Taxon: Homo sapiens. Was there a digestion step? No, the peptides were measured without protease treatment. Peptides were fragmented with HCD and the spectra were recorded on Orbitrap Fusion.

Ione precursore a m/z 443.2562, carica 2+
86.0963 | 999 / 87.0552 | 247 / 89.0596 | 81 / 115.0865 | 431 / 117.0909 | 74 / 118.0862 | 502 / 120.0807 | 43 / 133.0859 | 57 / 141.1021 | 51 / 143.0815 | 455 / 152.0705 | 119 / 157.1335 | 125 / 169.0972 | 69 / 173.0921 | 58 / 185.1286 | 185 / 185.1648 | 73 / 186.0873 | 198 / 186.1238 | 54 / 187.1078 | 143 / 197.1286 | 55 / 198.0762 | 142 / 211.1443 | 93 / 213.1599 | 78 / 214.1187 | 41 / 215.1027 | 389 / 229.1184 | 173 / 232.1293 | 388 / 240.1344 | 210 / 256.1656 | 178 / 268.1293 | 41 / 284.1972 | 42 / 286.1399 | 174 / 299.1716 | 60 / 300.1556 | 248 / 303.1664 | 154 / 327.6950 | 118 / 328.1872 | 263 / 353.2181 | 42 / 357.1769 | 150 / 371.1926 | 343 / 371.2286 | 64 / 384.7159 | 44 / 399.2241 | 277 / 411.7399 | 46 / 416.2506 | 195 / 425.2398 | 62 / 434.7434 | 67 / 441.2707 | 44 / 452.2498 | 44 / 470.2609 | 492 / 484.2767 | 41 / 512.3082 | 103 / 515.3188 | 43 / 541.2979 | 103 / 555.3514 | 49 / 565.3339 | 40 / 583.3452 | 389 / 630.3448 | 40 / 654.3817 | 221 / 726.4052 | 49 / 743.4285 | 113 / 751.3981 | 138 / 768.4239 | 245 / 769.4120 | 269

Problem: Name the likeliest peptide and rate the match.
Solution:
#1 AALDVLANV, firm

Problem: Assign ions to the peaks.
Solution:
  118.0862 y1+
  232.1293 y2+
  303.1664 y3+
  416.2506 y4+
  515.3188 y5+
  630.3448 y6+
  743.4285 y7+
  143.0815 b2+
  256.1656 b3+
  371.1926 b4+
  470.2609 b5+
  583.3452 b6+
  654.3817 b7+
  768.4239 b8+
  214.1187 y2-H2O+
  215.1027 y2-NH3+
  286.1399 y3-NH3+
  399.2241 y4-NH3+
  726.4052 y7-NH3+
  452.2498 b5-H2O+
  565.3339 b6-H2O+
  751.3981 b8-NH3+
  115.0865 a2+
  555.3514 a6+
  434.7434 parent-NH3++
  157.1335 int(AL-CO)
  185.1286 int(AL)
  185.1648 int(VL-CO)
  186.0873 int(AN)
  213.1599 int(VL)
  229.1184 int(LD)
  284.1972 int(VLA)
  299.1716 int(LAN)
  300.1556 int(ALD)
  328.1872 int(LDV)
  441.2707 int(LDVL)
  86.0963 L/I immonium
  87.0552 N immonium